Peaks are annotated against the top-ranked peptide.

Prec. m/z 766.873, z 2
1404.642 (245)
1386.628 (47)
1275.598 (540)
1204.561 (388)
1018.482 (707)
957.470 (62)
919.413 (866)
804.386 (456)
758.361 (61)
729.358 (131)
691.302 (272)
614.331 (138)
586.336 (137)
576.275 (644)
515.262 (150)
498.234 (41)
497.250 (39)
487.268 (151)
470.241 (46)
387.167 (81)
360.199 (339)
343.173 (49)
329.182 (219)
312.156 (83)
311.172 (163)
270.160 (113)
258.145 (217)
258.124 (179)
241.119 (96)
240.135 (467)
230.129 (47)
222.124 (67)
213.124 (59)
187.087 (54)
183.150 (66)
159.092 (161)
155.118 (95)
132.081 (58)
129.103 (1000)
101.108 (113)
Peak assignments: 360.20: y3, 576.28: y5, 691.30: y6, 804.39: y7, 919.41: y8, 1018.48: y9, 1204.56: y10, 1275.60: y11, 1404.64: y12, 258.15: b2, 329.18: b3, 515.26: b4, 614.33: b5, 729.36: b6, 957.47: b8, 343.17: y3-NH3, 1386.63: y12-H2O, 240.14: b2-H2O, 241.12: b2-NH3, 311.17: b3-H2O, 312.16: b3-NH3, 497.25: b4-H2O, 498.23: b4-NH3, 101.11: a1, 487.27: a4, 586.34: a5, 758.36: p-NH3++, 230.13: int. AW-CO, 258.12: int. AW, 387.17: int. EAW, 159.09: imm W
Interpretation: KEAWVDIDSEQRG [0.99]
PTMs: none
Chemical formula: C65H101N19O24
Monoisotopic mass: 1531.7267 Da
Intensity explained: 82%
Bonds covered: 9 of 12
Observed mass: 1531.731 Da

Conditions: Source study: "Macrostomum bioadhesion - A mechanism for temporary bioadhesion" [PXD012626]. Sample: Macrostomum lignano. Conditions of this sample: strain: DV1; material: tail tissue; extract: deglycosylated. Proteins were cut into peptides with Lys-N. Spectra were acquired by HCD fragmentation; the instrument was Q Exactive.